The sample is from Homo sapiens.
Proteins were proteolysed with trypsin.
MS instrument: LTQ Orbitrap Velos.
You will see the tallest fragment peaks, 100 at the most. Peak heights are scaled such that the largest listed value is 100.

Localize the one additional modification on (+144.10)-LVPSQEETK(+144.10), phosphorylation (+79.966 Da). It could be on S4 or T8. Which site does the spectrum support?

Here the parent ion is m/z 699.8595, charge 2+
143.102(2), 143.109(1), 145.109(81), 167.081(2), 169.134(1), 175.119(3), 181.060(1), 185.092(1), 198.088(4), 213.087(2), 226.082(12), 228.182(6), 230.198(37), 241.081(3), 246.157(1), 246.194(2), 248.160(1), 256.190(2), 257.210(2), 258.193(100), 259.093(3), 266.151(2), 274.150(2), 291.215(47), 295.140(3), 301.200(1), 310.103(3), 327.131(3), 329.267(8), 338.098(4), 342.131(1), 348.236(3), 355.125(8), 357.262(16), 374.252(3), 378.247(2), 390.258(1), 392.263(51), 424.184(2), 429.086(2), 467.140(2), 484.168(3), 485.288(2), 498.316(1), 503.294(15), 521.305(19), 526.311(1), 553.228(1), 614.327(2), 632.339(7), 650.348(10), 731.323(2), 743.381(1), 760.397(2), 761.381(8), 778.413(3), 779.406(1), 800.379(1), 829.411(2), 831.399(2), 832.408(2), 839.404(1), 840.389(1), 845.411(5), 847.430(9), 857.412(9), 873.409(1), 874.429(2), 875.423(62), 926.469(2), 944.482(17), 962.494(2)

Site assignment: S4 ((+144.10)-LVPS(+79.97)QEETK(+144.10)). A fit to y2 at 392.263, y3 at 521.305 and y4 at 650.348 is obtained with S4 and not with T8.

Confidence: almost certain
Explained peaks:
145.109	cleaved tag
230.198	a1
241.081	int EE-H2O
258.193	b1
259.093	int EE
291.215	y1
329.267	a2
357.262	b2
374.252	y2-H2O
392.263	y2
503.294	y3-H2O
521.305	y3
632.339	y4-H2O
650.348	y4
760.397	y5-H2O
761.381	y5-NH3
778.413	y5
847.430	y6-H3PO4
944.482	y7-H3PO4